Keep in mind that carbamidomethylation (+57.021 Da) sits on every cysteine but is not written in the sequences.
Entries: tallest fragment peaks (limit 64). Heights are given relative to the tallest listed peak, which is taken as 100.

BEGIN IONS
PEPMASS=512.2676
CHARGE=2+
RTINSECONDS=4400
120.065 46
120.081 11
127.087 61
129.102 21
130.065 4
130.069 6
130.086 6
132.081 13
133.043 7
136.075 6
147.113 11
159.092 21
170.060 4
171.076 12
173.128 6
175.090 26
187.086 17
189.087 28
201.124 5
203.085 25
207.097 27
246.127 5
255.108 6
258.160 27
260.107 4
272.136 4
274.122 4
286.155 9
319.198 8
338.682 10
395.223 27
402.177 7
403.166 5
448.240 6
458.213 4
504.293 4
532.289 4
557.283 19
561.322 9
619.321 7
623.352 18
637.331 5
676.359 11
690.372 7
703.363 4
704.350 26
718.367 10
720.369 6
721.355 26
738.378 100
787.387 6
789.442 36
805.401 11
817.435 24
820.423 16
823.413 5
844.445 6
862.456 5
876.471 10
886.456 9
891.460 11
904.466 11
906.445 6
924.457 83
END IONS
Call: VWDRFLST (high, 99%)
Modifications: none | Formula: C48H70N12O13 | Calculated monoisotopic mass: 1022.5185 Da | Observed mass: 1022.521 Da | Cleavage: one end was not made by the enzyme | Order not shown by the fragments: none
Interpreted peaks: y_1 (120.065), immonium F (120.081), immonium W (159.092), internal LS-28 (173.128), y_2-18 (189.087), internal LS (201.124), y_2 (207.097), a_2 (258.160), internal DR (272.136), b_2 (286.155), internal WDR (458.213), internal RFLS (504.293), internal DRFL (532.289), b_4 (557.283), y_5 (623.352), a_5 (676.359), b_5 (704.350), y_6-18 (720.369), y_6-17 (721.355), y_6 (738.378), a_6 (789.442), b_6 (817.435), a_7 (876.471), b_7-18 (886.456), b_7 (904.466), y_7-18 (906.445), y_7 (924.457)

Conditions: Protease used: trypsin. Peptides were fragmented with HCD and the spectra were recorded on Orbitrap Exploris 480.